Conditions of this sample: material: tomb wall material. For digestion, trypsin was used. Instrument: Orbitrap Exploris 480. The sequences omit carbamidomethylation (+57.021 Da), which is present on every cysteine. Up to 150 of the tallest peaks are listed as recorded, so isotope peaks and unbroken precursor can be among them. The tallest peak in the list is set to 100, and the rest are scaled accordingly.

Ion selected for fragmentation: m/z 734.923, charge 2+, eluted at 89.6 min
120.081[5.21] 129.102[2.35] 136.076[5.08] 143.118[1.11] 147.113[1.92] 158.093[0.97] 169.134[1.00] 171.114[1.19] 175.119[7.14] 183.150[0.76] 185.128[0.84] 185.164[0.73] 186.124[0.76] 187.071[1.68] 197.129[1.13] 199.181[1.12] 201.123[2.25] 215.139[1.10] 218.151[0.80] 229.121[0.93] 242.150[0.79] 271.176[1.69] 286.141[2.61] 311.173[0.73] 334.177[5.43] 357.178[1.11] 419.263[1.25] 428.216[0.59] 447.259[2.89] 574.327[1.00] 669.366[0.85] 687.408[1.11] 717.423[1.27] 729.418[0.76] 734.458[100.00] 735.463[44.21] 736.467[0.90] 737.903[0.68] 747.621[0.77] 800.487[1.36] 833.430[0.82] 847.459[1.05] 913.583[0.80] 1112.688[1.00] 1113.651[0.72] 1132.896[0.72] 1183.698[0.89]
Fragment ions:
147.113 y(1)
218.151 y(2)
574.327 y(5)
687.408 y(6)
800.487 y(7)
913.583 y(8)
1112.688 y(10)
1183.698 y(11)
187.071 b(2)
286.141 b(3)
357.178 b(4)
428.216 b(5)
669.366 b(7)
129.102 y(1)-18
201.123 y(2)-17
242.150 int. AVA
Leading candidate: DAVAAQLILDQIAK (confident, 99%)
Mods: none | Molecular formula: C65H113N17O21 | Monoisotopic mass: 1467.8297 Da | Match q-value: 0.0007 | Neutral mass: 1467.831 Da | Stretches of unproven order: D1-A2, D10-I12